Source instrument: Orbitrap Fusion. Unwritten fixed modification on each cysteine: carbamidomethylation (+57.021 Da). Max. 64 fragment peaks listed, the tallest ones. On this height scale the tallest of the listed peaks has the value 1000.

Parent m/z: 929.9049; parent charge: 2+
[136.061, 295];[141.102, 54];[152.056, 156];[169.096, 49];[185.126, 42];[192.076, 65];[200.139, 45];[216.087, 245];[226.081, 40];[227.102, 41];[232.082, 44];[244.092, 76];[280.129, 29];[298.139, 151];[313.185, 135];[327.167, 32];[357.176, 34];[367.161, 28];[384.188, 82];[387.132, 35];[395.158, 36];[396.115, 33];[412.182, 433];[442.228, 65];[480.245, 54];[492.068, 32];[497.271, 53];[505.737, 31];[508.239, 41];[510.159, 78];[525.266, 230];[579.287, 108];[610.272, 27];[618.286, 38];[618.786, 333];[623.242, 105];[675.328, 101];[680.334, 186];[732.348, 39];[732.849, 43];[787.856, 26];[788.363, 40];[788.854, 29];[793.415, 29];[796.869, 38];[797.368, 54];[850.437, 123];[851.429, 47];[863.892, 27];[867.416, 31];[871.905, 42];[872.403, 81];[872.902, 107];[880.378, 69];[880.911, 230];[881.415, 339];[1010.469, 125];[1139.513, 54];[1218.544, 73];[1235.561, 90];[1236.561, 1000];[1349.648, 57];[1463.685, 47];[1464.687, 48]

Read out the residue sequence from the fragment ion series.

The precursor appears at m/z 929.9049 with charge 2+; its neutral mass is 1857.795 Da.

y series, C-terminal residue first, counted from water plus a proton (19.018):
y1 185.126: +166.108 = R(+10.01)
y2 313.185: +128.059 = Q
y3 442.228: +129.043 = E
y4 579.287: +137.059 = H
y5 680.334: +101.047 = T
y6 793.415: +113.081 = L/I
y7 850.437: +57.022 = G
y8 1010.469: +160.032 = C(+57.02)
y9 1139.513: +129.044 = E
y10 1236.561: +97.048 = P
y11 1349.648: +113.087 = L/I
y12 1463.685: +114.037 = N
How far from the last y ion to MH+? 395.12 = residues left unassigned

Beginning at a proton (1.007), read the b ions from the N-terminus:
b(n) 396.115: +395.108 = residues left unassigned
b(n) 510.159: +114.044 = N
b(n) 623.242: +113.083 = L/I

These singly charged ions give only part of the sequence: (395.108 Da)NLPECGLTHEQR[Label:13C(6)15N(4)]. Leu and Ile weigh the same, so both are written L.

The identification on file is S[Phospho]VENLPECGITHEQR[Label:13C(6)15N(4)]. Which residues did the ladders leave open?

395.108 = S[Phospho]VE (calculated 395.109)
Calculated mass 1857.796 Da; observed 1857.795 Da.

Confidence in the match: 0.99
Fragment annotation: 185.13 = y1, 313.19 = y2, 442.23 = y3, 579.29 = y4, 680.33 = y5, 793.42 = y6, 850.44 = y7, 1010.47 = y8, 505.74 = y8^2+, 1139.51 = y9, 1236.56 = y10, 618.79 = y10^2+, 1349.65 = y11, 675.33 = y11^2+, 1463.69 = y12, 732.35 = y12^2+, 796.87 = y13^2+, 396.12 = b3, 510.16 = b4, 623.24 = b5, 1218.54 = y10-H2O, 610.27 = y10-NH3^2+, 787.86 = y13-H2O^2+, 788.36 = y13-NH3^2+, 169.10 = b2-H3PO4, 298.14 = b3-H3PO4, 412.18 = b4-H3PO4, 525.27 = b5-H3PO4, 788.85 = b14-H3PO4^2+, 880.91 = precursor-H3PO4^2+, 226.08 = int EN-H2O, 227.10 = int PE, 244.09 = int EN, 357.18 = int ENL, 387.13 = int PEC, 732.85 = y12^2+ isotope, 797.37 = y13^2+ isotope, 851.43 = y7 isotope, 881.42 = precursor-H3PO4^2+ isotope, 1464.69 = y12 isotope